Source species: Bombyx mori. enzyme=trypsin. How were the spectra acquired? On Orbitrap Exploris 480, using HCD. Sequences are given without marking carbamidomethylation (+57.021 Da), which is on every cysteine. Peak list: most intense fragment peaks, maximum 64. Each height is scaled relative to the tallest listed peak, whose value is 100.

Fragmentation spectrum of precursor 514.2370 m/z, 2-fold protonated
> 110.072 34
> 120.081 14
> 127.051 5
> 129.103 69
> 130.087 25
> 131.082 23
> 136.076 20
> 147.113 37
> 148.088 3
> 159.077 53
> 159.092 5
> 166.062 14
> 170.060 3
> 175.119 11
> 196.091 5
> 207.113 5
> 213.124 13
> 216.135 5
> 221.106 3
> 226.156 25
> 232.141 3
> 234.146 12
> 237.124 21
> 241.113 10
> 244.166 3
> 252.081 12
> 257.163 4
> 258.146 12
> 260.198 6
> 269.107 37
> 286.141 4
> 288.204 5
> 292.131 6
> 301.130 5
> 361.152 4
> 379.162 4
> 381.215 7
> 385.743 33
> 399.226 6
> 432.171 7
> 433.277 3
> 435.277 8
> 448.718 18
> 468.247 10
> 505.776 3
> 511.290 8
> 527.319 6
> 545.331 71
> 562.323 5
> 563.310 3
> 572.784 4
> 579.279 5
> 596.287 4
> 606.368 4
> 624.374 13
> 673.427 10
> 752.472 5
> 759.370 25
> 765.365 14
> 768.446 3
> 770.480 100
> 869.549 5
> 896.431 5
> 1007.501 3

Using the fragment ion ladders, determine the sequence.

The precursor is at m/z 514.2370, its charge is 2+, and its neutral mass is 1026.459 Da.

From the C-terminus, the y series, with water plus one proton (19.018) as its origin:
y1 147.113: +128.095 = K
y2 234.146: +87.033 = S
y3 381.215: +147.069 = F
y4 468.247: +87.032 = S
y6 759.370: +291.123 = a gap (could be Q + Y, in either order)
y7 896.431: +137.061 = H
Mass difference, last y ion to MH+: 131.04 = M

b ions read from the N-terminal end; the starting point is a proton (1.007):
b2 269.107: +268.100 = a gap (could be H + M, in either order)
b3 432.171: +163.064 = Y

Across the two ladders, b 432.171 to the complement of y 468.247: 128.06 = Q

The matching sequence is MHYQSFSK, which has a calculated mass of 1026.459 Da.

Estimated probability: 99%
Fragment annotation:
imm H 110.072
imm F 120.081
y1-H2O+ 129.103
y1-NH3+ 130.087
imm Y 136.076
y1+ 147.113
y2-H2O+ 216.135
y2+ 234.146
a2+ 241.113
b2+ 269.107
int(YQS-H2O) 361.152
int(YQS) 379.162
y3+ 381.215
b3+ 432.171
y7++ 448.718
y4+ 468.247
y5-NH3+ 579.279
y6+ 759.370
y7+ 896.431